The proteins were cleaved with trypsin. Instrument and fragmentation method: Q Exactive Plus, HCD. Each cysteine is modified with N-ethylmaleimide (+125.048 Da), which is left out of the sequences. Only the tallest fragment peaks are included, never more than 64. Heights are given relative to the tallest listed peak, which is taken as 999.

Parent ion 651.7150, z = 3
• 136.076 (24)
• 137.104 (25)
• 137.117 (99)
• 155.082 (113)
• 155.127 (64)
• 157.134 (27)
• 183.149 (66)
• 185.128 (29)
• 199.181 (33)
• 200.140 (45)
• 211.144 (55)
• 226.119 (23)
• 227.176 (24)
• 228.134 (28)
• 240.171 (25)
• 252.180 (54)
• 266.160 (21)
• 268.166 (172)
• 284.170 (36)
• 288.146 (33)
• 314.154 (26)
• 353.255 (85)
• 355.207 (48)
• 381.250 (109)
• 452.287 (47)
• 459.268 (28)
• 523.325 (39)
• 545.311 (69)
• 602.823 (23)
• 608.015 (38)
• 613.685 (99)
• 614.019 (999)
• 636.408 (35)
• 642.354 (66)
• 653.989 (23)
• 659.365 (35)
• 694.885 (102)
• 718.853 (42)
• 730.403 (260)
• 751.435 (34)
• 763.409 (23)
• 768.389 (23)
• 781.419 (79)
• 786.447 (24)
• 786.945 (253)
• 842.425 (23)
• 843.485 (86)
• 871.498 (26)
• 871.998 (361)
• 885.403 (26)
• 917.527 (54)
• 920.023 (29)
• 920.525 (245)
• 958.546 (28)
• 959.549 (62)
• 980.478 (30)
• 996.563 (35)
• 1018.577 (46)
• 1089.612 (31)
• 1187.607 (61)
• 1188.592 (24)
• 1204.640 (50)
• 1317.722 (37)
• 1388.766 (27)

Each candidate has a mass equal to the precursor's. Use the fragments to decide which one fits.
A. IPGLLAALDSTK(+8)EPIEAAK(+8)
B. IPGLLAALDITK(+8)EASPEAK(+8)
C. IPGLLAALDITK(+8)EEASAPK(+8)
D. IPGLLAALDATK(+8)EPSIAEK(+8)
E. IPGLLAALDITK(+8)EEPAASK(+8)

Answer: D
Matched b and y ions per candidate: 18 for A, 20 for B, 19 for C, 24 for D and 18 for E.

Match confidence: near certain
Matched peaks: 155.127: y(1) +K(+8); 284.170: y(2) +E; 355.207: y(3) +A; 781.419: y(7); 917.527: y(8) +K(+8); 459.268: y(8)^2+; 1018.577: y(9) +T; 1089.612: y(10) +A; 545.311: y(10)^2+; 1204.640: y(11) +D; 602.823: y(11)^2+; 1317.722: y(12) +L; 659.365: y(12)^2+; 1388.766: y(13) +A; 694.885: y(13)^2+; 730.403: y(14)^2+ +A; 786.945: y(15)^2+ +L; 843.485: y(16)^2+ +L; 871.998: y(17)^2+ +G; 920.525: y(18)^2+ +P; 614.019: y(18)^3+; 211.144: b(2) +IP; 268.166: b(3) +G; 381.250: b(4) +L; 636.408: b(7) +LAA; 137.117: y(1)-18; 266.160: y(2)-18; 763.409: y(7)-18; 1187.607: y(11)-17; 183.149: a(2); 240.171: a(3); 353.255: a(4); 155.082: int. PG; 157.134: int. LA-28; 185.128: int. LA; 199.181: int. LL-28; 227.176: int. LL; 452.287: int. PGLLA; 523.325: int. PGLLAA